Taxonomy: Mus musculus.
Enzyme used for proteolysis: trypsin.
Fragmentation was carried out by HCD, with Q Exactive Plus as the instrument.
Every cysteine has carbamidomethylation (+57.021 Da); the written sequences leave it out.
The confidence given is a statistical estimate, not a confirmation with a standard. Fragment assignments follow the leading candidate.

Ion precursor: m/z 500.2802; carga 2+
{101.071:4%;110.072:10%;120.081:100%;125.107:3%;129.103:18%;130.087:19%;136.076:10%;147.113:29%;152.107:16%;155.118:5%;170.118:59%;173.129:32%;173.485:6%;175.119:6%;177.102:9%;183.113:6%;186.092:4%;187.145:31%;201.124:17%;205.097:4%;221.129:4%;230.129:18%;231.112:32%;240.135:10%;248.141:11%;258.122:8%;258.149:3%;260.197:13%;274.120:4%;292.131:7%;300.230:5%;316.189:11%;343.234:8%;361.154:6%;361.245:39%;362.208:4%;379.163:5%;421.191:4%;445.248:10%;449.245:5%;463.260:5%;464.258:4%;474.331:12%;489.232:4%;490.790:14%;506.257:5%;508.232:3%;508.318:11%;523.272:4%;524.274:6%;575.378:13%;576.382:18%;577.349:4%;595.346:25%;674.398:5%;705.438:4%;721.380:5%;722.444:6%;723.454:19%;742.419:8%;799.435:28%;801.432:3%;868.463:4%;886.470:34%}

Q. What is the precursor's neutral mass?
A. Neutral mass: 998.546 Da; formula: (m/z − 1.00728) × 2.

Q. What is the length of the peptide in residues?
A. 8 residues.

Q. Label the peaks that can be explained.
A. y1 +K 147.113 | y2 +K(+86.04) 361.245 | y3 +F 508.318 | y4 +S 595.346 | y5 +F 742.419 | y6 +G 799.435 | y7 +S 886.470 | b2 +LS 201.124 | b3 +G 258.149 | y1-H2O 129.103 | y1-NH3 130.087 | y2-H2O 343.234 | y7-H2O 868.463 | b2-H2O 183.113 | b3-H2O 240.135 | a2 173.129 | GF-CO internal 177.102 | GF internal 205.097 | SGF-H2O internal 274.120 | SGF internal 292.131 | FK(+86.04) internal 362.208 | SGFS internal 379.163 | immonium F 120.081

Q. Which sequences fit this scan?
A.
1. LSGFSFK(+86.04)K - fairly high

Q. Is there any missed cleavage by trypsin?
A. None.